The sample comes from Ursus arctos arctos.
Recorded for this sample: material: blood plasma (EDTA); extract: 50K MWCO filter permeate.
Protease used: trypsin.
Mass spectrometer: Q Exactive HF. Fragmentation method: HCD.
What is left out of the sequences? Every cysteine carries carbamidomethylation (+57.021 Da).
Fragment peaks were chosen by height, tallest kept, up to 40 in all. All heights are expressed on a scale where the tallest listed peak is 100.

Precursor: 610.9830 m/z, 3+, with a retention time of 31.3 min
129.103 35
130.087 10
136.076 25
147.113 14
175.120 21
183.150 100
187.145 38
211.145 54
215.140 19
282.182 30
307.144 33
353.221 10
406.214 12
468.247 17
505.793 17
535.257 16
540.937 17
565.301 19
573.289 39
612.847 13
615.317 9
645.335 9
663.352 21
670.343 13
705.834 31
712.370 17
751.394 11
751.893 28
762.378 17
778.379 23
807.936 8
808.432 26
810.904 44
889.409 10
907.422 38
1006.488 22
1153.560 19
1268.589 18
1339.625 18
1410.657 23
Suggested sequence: LPPLAADFVEDKEVCK
ID confidence: 99%
Other contenders: none
Calculated mass: 1829.9233 Da
Precursor mass error: +2.1 ppm
Matched intensity: 75%
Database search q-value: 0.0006
Measured neutral mass: 1829.927 Da
Stretches of unproven order: none
Labelled peaks: [(147.113, "y1"), (307.144, "y2"), (406.214, "y3"), (535.257, "y4"), (663.352, "y5"), (778.379, "y6"), (907.422, "y7"), (1006.488, "y8"), (1153.560, "y9"), (1268.589, "y10"), (1339.625, "y11"), (1410.657, "y12"), (705.834, "y12++"), (762.378, "y13++"), (810.904, "y14++"), (540.937, "y14+++"), (573.289, "y15+++"), (211.145, "b2"), (129.103, "y1-H2O"), (130.087, "y1-NH3"), (645.335, "y5-H2O"), (889.409, "y7-H2O"), (183.150, "a2"), (282.182, "int PLA"), (353.221, "int PLAA"), (468.247, "int PLAAD"), (565.301, "int PPLAAD"), (615.317, "int PLAADF")]